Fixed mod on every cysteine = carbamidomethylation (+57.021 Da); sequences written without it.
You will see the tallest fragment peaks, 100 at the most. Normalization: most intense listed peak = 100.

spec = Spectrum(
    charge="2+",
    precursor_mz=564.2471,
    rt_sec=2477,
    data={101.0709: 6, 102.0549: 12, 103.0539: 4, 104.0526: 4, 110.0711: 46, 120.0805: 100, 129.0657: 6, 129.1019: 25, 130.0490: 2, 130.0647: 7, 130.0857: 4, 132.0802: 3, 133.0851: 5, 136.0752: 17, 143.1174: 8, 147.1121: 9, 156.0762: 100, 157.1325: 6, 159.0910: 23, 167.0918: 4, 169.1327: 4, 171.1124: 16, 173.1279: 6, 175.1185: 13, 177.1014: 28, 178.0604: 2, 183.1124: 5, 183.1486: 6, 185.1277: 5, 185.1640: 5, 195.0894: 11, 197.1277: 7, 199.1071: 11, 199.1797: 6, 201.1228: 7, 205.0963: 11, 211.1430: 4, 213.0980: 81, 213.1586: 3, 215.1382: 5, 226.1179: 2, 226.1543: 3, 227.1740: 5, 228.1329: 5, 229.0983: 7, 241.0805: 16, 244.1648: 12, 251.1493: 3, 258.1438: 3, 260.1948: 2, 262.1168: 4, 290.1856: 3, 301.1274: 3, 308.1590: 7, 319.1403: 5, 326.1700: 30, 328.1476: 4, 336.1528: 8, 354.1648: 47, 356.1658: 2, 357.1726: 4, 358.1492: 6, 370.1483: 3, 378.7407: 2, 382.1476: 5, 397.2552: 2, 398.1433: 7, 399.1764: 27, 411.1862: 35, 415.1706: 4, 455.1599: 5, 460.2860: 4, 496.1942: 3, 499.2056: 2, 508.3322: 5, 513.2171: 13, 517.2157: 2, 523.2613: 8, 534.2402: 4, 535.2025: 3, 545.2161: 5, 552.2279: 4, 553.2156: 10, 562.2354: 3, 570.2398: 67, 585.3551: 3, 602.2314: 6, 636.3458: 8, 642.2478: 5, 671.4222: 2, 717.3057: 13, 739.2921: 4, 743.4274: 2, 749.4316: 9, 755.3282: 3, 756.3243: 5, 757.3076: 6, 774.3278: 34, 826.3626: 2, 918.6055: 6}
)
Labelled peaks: 101.0709: imm. Q; 102.0549: imm. E; 110.0711: imm. H; 120.0805: imm. F; 143.1174: int(IG-CO); 156.0762: y(1); 159.0910: imm. W; 171.1124: int(IG); 177.1014: int(GF-CO); 205.0963: int(GF); 213.0980: y(2); 241.0805: b(2); 262.1168: int(GFG); 301.1274: int(NW); 319.1403: int(FGN); 326.1700: a(3); 336.1528: b(3)-H2O; 354.1648: b(3); 358.1492: int(GNW); 399.1764: y(3); 411.1862: b(4); 415.1706: int(GNWG); 496.1942: y(4)-NH3; 513.2171: y(4); 553.2156: y(5)-NH3; 570.2398: y(5); 717.3057: y(6); 757.3076: y(7)-NH3; 774.3278: y(7)
Ranked matches:
1. [Gln->pyro-Glu]-QEIGFGNWGH: 0.99
Mods: cyclisation to pyroglutamate on the N-terminus; Chemical formula: C52H66N14O15; Precursor mass error: -3.2 ppm; Explained intensity: 67%; Species: Homo sapiens; Precursor neutral mass: 1126.480 Da; Stretches of unproven order: Q1-E2

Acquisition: Sample organism: Homo sapiens. Conditions of this sample: run type: fraction series; strain: MHCC97H; material: cells; health: hepatocellular carcinoma; method: Q Exactive, data-dependent LC-MS/MS. These are HCD spectra.